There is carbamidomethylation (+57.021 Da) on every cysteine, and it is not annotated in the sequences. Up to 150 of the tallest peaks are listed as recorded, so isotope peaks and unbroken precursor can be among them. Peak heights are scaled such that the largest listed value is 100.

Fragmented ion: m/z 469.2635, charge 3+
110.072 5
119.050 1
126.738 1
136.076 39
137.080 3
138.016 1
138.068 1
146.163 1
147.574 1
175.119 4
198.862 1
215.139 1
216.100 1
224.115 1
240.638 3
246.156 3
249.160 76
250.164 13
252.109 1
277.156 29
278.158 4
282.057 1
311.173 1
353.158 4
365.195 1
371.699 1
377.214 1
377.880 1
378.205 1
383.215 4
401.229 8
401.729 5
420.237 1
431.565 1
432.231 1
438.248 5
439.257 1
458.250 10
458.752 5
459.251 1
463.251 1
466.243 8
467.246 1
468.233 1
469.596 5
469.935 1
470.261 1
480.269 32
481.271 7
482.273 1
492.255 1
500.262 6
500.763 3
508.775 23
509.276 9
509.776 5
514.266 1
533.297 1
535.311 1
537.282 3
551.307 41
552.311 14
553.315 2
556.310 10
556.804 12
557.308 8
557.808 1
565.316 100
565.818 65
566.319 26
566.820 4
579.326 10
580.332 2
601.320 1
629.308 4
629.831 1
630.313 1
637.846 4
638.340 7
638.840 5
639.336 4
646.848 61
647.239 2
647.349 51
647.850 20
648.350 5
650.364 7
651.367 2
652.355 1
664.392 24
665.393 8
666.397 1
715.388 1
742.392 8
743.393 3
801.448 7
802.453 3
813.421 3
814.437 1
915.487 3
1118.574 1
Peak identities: 175.119 is y1+ +R; 246.156 is y2+ +A; 383.215 is y3+ +H; 480.269 is y4+ +P; 240.638 is y4++; 551.307 is y5+ +A; 664.392 is y6+ +I; 801.448 is y7+ +H; 401.229 is y7++; 915.487 is y8+ +N; 458.250 is y8++; 508.775 is y9++ +T; 565.316 is y10++ +L; 377.214 is y10+++; 646.848 is y11++ +Y; 431.565 is y11+++; 277.156 is b2+ +IY; 742.392 is b6+; 371.699 is b6++; 500.262 is y9-NH3++; 556.310 is y10-H2O++; 556.804 is y10-NH3++; 637.846 is y11-H2O++; 638.340 is y11-NH3++; 249.160 is a2+; 215.139 is internal-LT; 216.100 is internal-TN; 224.115 is internal-NH-CO; 252.109 is internal-NH; 353.158 is internal-TNH; 365.195 is internal-NHI; 378.205 is internal-YLT; 466.243 is internal-LTNH; 110.072 is imm. H; 136.076 is imm. Y; 137.080 is imm. Y isotope; 250.164 is a2+ isotope; 278.158 is b2+ isotope; 401.729 is y7++ isotope; 458.752 is y8++ isotope; 459.251 is y8++ 2nd isotope; 467.246 is internal-LTNH isotope; 481.271 is y4+ isotope; 482.273 is y4+ 2nd isotope; 500.763 is y9-NH3++ isotope; 509.276 is y9++ isotope; 509.776 is y9++ 2nd isotope; 552.311 is y5+ isotope; 553.315 is y5+ 2nd isotope; 557.308 is y10-NH3++ isotope; 557.808 is y10-NH3++ 2nd isotope; 565.818 is y10++ isotope; 566.319 is y10++ 2nd isotope; 566.820 is y10++ 3rd isotope; 638.840 is y11-NH3++ isotope; 639.336 is y11-NH3++ 2nd isotope; 647.349 is y11++ isotope; 647.850 is y11++ 2nd isotope; 648.350 is y11++ 3rd isotope; 665.393 is y6+ isotope; 666.397 is y6+ 2nd isotope; 743.393 is b6+ isotope; 802.453 is y7+ isotope
Assignment: IYLTNHIAPHAR
Estimated confidence: 0.99
PTMs: none; Matched intensity: 93%; Backbone bonds with an ion: 11 of 11; From protein: DNA-binding protein Ikaros (IKZF1, Q13422); Taxon: Homo sapiens

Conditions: Taxon: Homo sapiens. Fragmented by HCD.